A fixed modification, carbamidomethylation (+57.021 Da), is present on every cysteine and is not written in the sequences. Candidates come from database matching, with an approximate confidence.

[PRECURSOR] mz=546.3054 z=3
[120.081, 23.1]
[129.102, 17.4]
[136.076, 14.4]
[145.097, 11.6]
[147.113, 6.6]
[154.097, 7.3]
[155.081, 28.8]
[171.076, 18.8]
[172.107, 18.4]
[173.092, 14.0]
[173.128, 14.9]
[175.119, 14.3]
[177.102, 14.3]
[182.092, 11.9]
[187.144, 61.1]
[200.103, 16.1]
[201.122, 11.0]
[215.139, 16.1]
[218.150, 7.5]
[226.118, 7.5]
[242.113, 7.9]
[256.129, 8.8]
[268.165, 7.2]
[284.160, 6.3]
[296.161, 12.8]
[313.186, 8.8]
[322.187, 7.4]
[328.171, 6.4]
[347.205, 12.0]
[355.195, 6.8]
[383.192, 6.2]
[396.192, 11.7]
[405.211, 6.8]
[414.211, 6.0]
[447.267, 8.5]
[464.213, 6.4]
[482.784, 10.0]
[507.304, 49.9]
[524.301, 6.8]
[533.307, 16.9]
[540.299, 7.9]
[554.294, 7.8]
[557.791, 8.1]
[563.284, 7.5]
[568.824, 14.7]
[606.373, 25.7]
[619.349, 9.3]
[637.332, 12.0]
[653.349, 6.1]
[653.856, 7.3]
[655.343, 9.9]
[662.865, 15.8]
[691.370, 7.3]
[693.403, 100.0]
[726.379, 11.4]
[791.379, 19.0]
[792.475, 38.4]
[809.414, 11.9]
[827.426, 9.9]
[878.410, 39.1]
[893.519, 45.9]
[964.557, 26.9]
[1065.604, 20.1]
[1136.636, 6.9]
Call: QALSTATATVSVGKFR, 99%
Modifications: none | Chemical formula: C71H121N21O23 | Calculated monoisotopic mass: 1635.8944 Da | Share of listed intensity explained: 65% | Backbone bonds with an ion: 13 of 15 | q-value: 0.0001 | Protein: Epiplakin (EPPK1, P58107) | Protein positions: 489-504 | Stretches of unproven order: Q1-A2, G13-K14
What each peak is: F immonium 120.081 | int TA-CO 145.097 | int TA-H2O 155.081 | a2 172.107 | int TA 173.092 | int LS-CO 173.128 | y1 175.119 | b2-H2O 182.092 | b2 200.103 | int LS 201.122 | b3-NH3 296.161 | b3 313.186 | y2 322.187 | y6++ 347.205 | b4-NH3 383.192 | y8++ 447.267 | y9++ 482.784 | y4 507.304 | y10-H2O++ 524.301 | y10++ 533.307 | parent-H2O+++ 540.299 | b6-H2O 554.294 | y11++ 568.824 | y5 606.373 | y12++ 619.349 | y13-H2O++ 653.856 | b7-H2O 655.343 | y13++ 662.865 | y6 693.403 | b8-H2O 726.379 | y7 792.475 | b9-H2O 827.426 | y8 893.519 | y9 964.557 | y10 1065.604 | y11 1136.636
Probable second peptide in the scan: TISPMVMDAK, 2+, precursor 546.77. Ions: y1 147.113 | b2 215.139 | y2 218.150 | y4 464.213 | y5 563.284 | y7 791.379 | y8 878.410

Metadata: This sample is of Homo sapiens origin. Experimental condition: material: healthy skin; clinical group: healthy volunteer. Proteins were subjected to digestion with trypsin. MS/MS on Q Exactive, fragmentation by HCD.